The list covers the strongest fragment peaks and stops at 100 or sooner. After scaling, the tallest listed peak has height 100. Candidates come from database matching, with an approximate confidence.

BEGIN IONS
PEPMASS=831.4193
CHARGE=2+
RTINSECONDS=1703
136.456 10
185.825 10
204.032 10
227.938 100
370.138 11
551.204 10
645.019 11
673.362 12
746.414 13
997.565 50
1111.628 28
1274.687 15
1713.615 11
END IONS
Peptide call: DGSQYNPVKQQLER (highly likely)
Chemical formula: C70H112N22O25 | Theoretical neutral mass: 1660.8169 Da | Precursor mass error: +4.3 ppm | Explained intensity: 43% | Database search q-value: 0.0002
Labelled peaks:
b_4-H2O: 370.138
b_5: 551.204
y_5: 673.362
y_8: 997.565
y_9: 1111.628
y_10: 1274.687

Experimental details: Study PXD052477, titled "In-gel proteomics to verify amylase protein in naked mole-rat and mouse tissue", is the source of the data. The study covers Mus musculus and Heterocephalus glaber. The sample: extract: in-gel tryptic digest. Protease for the digest: trypsin. Spectra were recorded on Orbitrap Exploris 480 using HCD fragmentation.